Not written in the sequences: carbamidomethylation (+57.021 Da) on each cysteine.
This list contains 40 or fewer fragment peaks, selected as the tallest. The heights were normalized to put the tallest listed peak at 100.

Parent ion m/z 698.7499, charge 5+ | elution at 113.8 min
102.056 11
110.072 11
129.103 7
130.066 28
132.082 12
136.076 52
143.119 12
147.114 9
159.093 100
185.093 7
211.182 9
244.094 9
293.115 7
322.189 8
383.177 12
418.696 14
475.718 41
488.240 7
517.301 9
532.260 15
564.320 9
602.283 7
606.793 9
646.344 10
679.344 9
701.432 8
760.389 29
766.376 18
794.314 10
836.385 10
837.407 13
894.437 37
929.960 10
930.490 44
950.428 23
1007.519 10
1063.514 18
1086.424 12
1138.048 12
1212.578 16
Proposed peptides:
1. GHGHVNYANIPSVMYTHPEVAWVGLNEEQLK [0.90]
Formula: C157H233N43O46S
Error: +5.6 ppm
Intensity explained: 66%
Cleavages seen: 12 of 30
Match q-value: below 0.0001
From protein: Dihydrolipoyl dehydrogenase (LPD1, Q59RQ6)
Taxon: Candida albicans
Precursor neutral mass: 3488.713 Da
Identified fragments:
102.056 11 E immonium
110.072 11 H immonium
129.103 7 y1-18
130.066 28 unassigned
132.082 12 unassigned
136.076 52 Y immonium
143.119 12 unassigned
147.114 9 y1
159.093 100 W immonium
185.093 7 internal PS
211.182 9 unassigned
244.094 9 internal NE
293.115 7 unassigned
322.189 8 unassigned
383.177 12 b7^2+
418.696 14 b8^2+
475.718 41 b9^2+
488.240 7 b5
517.301 9 y4
532.260 15 b10^2+
564.320 9 unassigned
602.283 7 b6
606.793 9 unassigned
646.344 10 y5
679.344 9 unassigned
701.432 8 unassigned
760.389 29 y6
766.376 18 unassigned
794.314 10 unassigned
836.385 10 b8
837.407 13 unassigned
894.437 37 unassigned
929.960 10 unassigned
930.490 44 y8
950.428 23 b9
1007.519 10 unassigned
1063.514 18 b10
1086.424 12 unassigned
1138.048 12 b21^2+
1212.578 16 unassigned
Probably mixed in: CPSAQSYYELGASDLEFR, 3+, precursor 698.32. Ions: 322.189 [y2], 564.320 [y4], 679.344 [y5], 766.376 [y6], 794.314 [b7], 894.437 [y8], 1007.519 [y9], 1086.424 [b9]

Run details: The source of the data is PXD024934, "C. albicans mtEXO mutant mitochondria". The sample was obtained from Candida albicans. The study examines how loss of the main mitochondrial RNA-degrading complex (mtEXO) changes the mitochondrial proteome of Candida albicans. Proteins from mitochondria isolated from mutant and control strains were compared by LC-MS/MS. Experimental condition: material: isolated mitochondria; extract: FASP trypsin digest. Enzyme used for proteolysis: trypsin. MS instrument: LTQ Orbitrap Elite | fragmentation: HCD.